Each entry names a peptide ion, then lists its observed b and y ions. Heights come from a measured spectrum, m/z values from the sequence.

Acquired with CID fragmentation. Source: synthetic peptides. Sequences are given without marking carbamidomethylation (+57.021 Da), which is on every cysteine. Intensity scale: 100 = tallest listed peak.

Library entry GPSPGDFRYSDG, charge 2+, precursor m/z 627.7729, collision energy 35
242.114; 13 = b3
278.098; 2 = y3
339.166; 3 = b4
396.188; 2 = b5
407.696; 1 = b8++
441.162; 3 = y4
458.693; 1 = y8++
489.227; 2 = b9++
507.220; 100 = y9++
511.215; 13 = b6
532.743; 11 = b10++
550.736; 39 = y10++
590.257; 19 = b11++
597.263; 11 = y5
599.262; 8 = y11++
658.283; 2 = b7
744.331; 33 = y6
814.384; 4 = b8
859.358; 14 = y7
916.380; 10 = y8
977.448; 3 = b9
1013.432; 70 = y9
1064.480; 2 = b10
1100.464; 14 = y10

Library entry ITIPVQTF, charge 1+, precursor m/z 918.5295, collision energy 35
395.193; 4 = y3
524.344; 2 = b5
591.314; 100 = y5
652.403; 5 = b6
704.398; 12 = y6
753.451; 7 = b7
805.445; 2 = y7

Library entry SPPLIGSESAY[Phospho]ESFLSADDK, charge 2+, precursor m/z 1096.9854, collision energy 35
377.167; 10 = y3
395.229; 8 = b4
448.204; 1 = y4
508.313; 26 = b5
535.236; 28 = y5
565.334; 4 = b6
648.320; 18 = y6
652.366; 5 = b7
663.268; 15 = y11++
706.784; 5 = y12++
771.306; 5 = y13++
781.409; 29 = b8
795.388; 13 = y7
814.822; 8 = y14++
843.333; 3 = y15++
868.441; 18 = b9
882.420; 34 = y8
899.875; 9 = y16++
939.478; 16 = b10
956.417; 7 = y17++
1004.943; 100 = y18++
1011.463; 39 = y9
1053.469; 41 = y19++
1182.508; 12 = b11
1254.493; 33 = y10
1311.550; 18 = b12
1325.530; 26 = y11
1398.583; 10 = b13
1412.562; 59 = y12
1541.604; 14 = y13
1545.651; 4 = b14
1628.636; 25 = y14
1658.735; 12 = b15
1685.658; 63 = y15
1745.767; 5 = b16
1798.742; 18 = y16
1816.804; 3 = b17
1911.826; 5 = y17
1931.831; 14 = b18

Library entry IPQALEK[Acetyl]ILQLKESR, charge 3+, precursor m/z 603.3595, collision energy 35
262.151; 21 = y2
391.194; 5 = y3
410.240; 5 = b4
437.261; 11 = y7++
493.803; 11 = y8++
519.289; 5 = y4
578.856; 21 = y9++
632.373; 11 = y5
643.377; 16 = y10++
699.919; 42 = y11++
735.438; 84 = y12++
760.431; 5 = y6
773.964; 26 = b13++
799.467; 100 = y13++
822.472; 5 = b7
847.994; 63 = y14++
935.556; 11 = b8

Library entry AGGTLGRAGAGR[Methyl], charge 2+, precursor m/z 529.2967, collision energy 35
186.087; 6 = b3
189.135; 26 = y1
246.156; 11 = y2
287.135; 20 = b4
301.180; 6 = y6++
317.193; 13 = y3
329.691; 16 = y7++
342.693; 13 = b8++
371.204; 8 = b9++
374.215; 63 = y4
386.233; 24 = y8++
400.219; 11 = b5
406.722; 7 = b10++
435.233; 6 = b11++
436.757; 46 = y9++
445.252; 100 = y5
457.241; 7 = b6
465.267; 30 = y10++
493.778; 19 = y11++
601.353; 6 = y6
613.342; 38 = b7
658.374; 11 = y7
684.379; 13 = b8
741.400; 18 = b9
771.458; 5 = y8
812.437; 29 = b10
869.459; 93 = b11
872.506; 1 = y9
929.528; 1 = y10

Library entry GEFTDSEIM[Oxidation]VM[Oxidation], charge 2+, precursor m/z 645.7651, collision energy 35
265.122; 39 = y2
334.140; 3 = b3
412.157; 68 = y3
435.187; 26 = b4
525.241; 100 = y4
550.214; 32 = b5
637.246; 97 = b6
654.284; 10 = y5
741.316; 39 = y6
766.289; 61 = b7
856.343; 26 = y7
879.373; 55 = b8
957.390; 16 = y8
1026.408; 26 = b9
1125.477; 52 = b10

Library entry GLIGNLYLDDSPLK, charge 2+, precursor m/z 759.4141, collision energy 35
284.197; 3 = b3
341.218; 2 = b4
357.250; 8 = y3
444.282; 13 = y4
455.261; 3 = b5
559.309; 11 = y5
568.345; 12 = b6
617.819; 2 = y11++
674.336; 94 = y6
730.903; 1 = y13++
731.409; 6 = b7
787.420; 46 = y7
844.493; 6 = b8
950.483; 100 = y8
959.520; 6 = b9
1063.567; 22 = y9
1074.547; 10 = b10
1161.579; 8 = b11
1177.610; 15 = y10
1234.631; 46 = y11
1347.715; 4 = y12
1371.715; 4 = b13

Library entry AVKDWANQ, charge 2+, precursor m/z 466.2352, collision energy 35
147.076; 8 = y1
171.113; 25 = b2
261.119; 42 = y2
299.208; 17 = b3
332.156; 17 = y3
381.182; 17 = y6++
414.235; 25 = b4
430.717; 25 = y7++
518.236; 17 = y4
600.314; 25 = b5
633.263; 25 = y5
671.351; 50 = b6
761.358; 100 = y6
785.394; 42 = b7

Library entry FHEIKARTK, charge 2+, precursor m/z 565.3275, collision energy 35
248.160; 2 = y2
285.135; 52 = b2
404.262; 4 = y3
414.177; 64 = b3
423.264; 4 = y7++
441.751; 11 = b7++
475.299; 7 = y4
491.793; 29 = y8++
492.275; 32 = b8++
527.261; 7 = b4
603.394; 21 = y5
655.356; 2 = b5
716.478; 45 = y6
726.393; 5 = b6
845.520; 100 = y7

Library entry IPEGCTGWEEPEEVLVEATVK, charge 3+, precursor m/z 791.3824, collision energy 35
340.187; 4 = b3
347.229; 10 = y3
397.208; 2 = b4
418.266; 14 = y4
429.768; 4 = y8++
494.290; 6 = y9++
547.309; 39 = y5
557.239; 8 = b5
607.337; 82 = y11++
646.377; 75 = y6
658.286; 6 = b6
671.859; 18 = y12++
715.308; 18 = b7
736.380; 12 = y13++
759.461; 100 = y7
829.420; 8 = y14++
858.529; 29 = y8
901.387; 10 = b8
987.572; 18 = y9
988.469; 10 = y17++
1016.980; 2 = y18++
1030.430; 14 = b9
1081.502; 16 = y19++
1116.615; 4 = y10
1159.472; 35 = b10
1213.667; 31 = y11
1342.710; 4 = y12

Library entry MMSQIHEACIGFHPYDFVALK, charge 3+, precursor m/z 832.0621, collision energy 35
263.088; 1 = b2
331.234; 3 = y3
346.703; 1 = y6++
476.761; 3 = y8++
478.179; 3 = b4
545.290; 3 = y9++
577.371; 8 = y5
591.263; 4 = b5
618.824; 1 = y10++
629.773; 2 = b11++
647.335; 4 = y11++
692.398; 2 = y6
703.307; 2 = b12++
728.322; 6 = b6
771.836; 23 = b13++
783.892; 4 = y13++
819.411; 10 = y14++
820.363; 8 = b14++
855.461; 2 = y7
857.364; 5 = b7
883.932; 15 = y15++
928.402; 3 = b8
952.514; 100 = y8
959.408; 13 = b16++
1009.004; 17 = y17++
1032.942; 8 = b17++
1073.033; 2 = y18++
1082.476; 11 = b18++
1088.432; 2 = b9
1089.573; 7 = y9
1116.549; 16 = y19++
1117.995; 20 = b19++
1174.537; 14 = b20++
1182.069; 4 = y20++
1201.516; 4 = b10
1236.641; 1 = y10
1258.538; 2 = b11
1293.663; 4 = y11
1405.606; 8 = b12
1406.747; 7 = y12

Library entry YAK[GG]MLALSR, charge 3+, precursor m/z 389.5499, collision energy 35
175.119; 12 = y1
188.121; 8 = y3++
223.640; 14 = y4++
235.108; 20 = b2
239.126; 1 = b3++
262.151; 49 = y2
280.182; 13 = y5++
304.647; 11 = b4++
345.702; 12 = y6++
361.189; 82 = b5++
375.235; 100 = y3
396.707; 12 = b6++
446.272; 82 = y4
453.249; 27 = b7++
466.771; 18 = y7++
477.246; 5 = b3
496.765; 6 = b8++
502.289; 12 = y8++
559.356; 11 = y5
608.286; 10 = b4
721.370; 13 = b5
792.407; 8 = b6

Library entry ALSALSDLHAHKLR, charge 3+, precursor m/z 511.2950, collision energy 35
175.119; 2 = y1
185.128; 7 = b2
272.160; 3 = b3
288.203; 6 = y2
312.701; 1 = y5++
343.198; 3 = b4
381.230; 1 = y6++
437.772; 15 = y7++
454.745; 1 = b9++
456.282; 5 = b5
490.264; 6 = b10++
495.286; 6 = y8++
538.802; 23 = y9++
543.314; 2 = b6
553.357; 2 = y4
558.793; 2 = b11++
595.344; 29 = y10++
622.841; 14 = b12++
624.394; 3 = y5
630.862; 26 = y11++
658.341; 1 = b7
674.378; 100 = y12++
679.383; 3 = b13++
730.920; 2 = y13++

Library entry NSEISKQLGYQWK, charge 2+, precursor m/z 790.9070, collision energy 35
330.172; 7 = b6++
331.125; 37 = b3
333.192; 30 = y2
444.209; 37 = b4
461.251; 33 = y3
461.743; 7 = y7++
479.254; 44 = b9++
525.790; 4 = y8++
531.241; 26 = b5
560.785; 11 = b10++
569.306; 19 = y9++
624.314; 37 = y4
625.848; 41 = y10++
659.336; 22 = b6
681.336; 89 = y5
690.370; 19 = y11++
717.854; 37 = b12++
733.886; 44 = y12++
794.420; 7 = y6
900.479; 37 = b8
922.478; 59 = y7
957.500; 19 = b9
1050.573; 44 = y8
1120.563; 26 = b10
1137.605; 100 = y9
1248.622; 37 = b11
1250.689; 33 = y10
1379.732; 7 = y11
1434.701; 7 = b12